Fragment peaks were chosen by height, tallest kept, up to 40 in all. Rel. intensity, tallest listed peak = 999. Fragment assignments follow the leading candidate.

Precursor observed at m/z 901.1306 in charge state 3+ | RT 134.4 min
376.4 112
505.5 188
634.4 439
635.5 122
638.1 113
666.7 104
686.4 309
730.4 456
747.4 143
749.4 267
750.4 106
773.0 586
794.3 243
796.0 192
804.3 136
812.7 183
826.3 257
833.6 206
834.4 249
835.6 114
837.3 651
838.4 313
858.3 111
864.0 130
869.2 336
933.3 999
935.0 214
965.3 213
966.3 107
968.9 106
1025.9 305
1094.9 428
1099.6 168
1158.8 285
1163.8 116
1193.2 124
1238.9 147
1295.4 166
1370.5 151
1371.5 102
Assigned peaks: 933.3 -> y16++, 837.3 -> b5, 730.4 -> y4-NH3, 634.4 -> y3, 869.2 -> b15++, 838.4 -> b5 isotope, 834.4 -> y5, 965.3 -> y6, 505.5 -> y2 or b2, 812.7 -> b14++, 1370.5 -> b11, 747.4 -> y4, 635.5 -> y3 isotope, 1163.8 -> b20++ or y20-H2O++, 835.6 -> y5 isotope, 638.1 -> y9++, 376.4 -> y1, 966.3 -> y6 isotope, 968.9 -> b17-H2O++, 666.7 -> y10++, 1371.5 -> b11 isotope
Peptide: (tmt)-QM(ox)NMSPPPGNAGPVIMSIEEK(tmt)
Assignment confidence: 60%
Competing matches: (tmt)-QMNM(ox)SPPPGNAGPVIMSIEEK(tmt) [40%]

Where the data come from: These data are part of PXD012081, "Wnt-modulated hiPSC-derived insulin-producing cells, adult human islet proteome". Sample origin: Homo sapiens. Experimental condition: run type: fraction series; material: hiPSC-derived pancreatic endocrine cells and adult pancreatic islets (mixed in TMT pool); extract: basic pH reversed-phase peptide fraction. Proteins were cut into peptides with trypsin. Fragmentation was carried out by CID, with Orbitrap Fusion as the instrument. Fragment masses are of low resolution, good to about 0.5 m/z.